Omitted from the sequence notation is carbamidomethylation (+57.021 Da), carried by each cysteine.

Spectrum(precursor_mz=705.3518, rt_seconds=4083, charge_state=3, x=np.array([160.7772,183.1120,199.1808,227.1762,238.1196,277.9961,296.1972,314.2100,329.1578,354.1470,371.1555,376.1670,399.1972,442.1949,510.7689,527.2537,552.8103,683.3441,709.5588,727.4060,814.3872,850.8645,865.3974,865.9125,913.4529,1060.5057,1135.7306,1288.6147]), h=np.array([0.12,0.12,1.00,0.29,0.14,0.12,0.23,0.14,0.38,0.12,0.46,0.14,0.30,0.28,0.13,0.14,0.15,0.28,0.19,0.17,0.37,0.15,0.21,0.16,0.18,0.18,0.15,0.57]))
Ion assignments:
  527.25 y4
  683.34 y6
  814.39 y7
  913.45 y8
  1060.51 y9
  1288.61 y11
  865.40 y16++
  227.18 b2
  314.21 b3
  296.20 b3-H2O
  199.18 a2
  371.16 int(PSAD)
  376.17 int(PMF)
  442.19 int(PSADA)
Candidate: IISAPSADAPMFVMGVNHEK (90%)
Calculated mass: 2113.0336 Da
Cleavages seen: 9 of 19
Organism: Homo sapiens
Termini: one end was not made by the enzyme
Order not shown by the fragments: P5-A9, P10-M11, G15-V16, N17-K20

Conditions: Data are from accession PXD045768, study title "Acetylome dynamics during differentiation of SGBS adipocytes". The sample under study is from Homo sapiens. Experimental condition: strain: SGBS; material: differentiating adipocytes (cells); treatment: adipogenic differentiation; extract: acetyl-lysine immunoaffinity enriched peptides. The protease used was trypsin. Acquisition instrument: Q Exactive HF.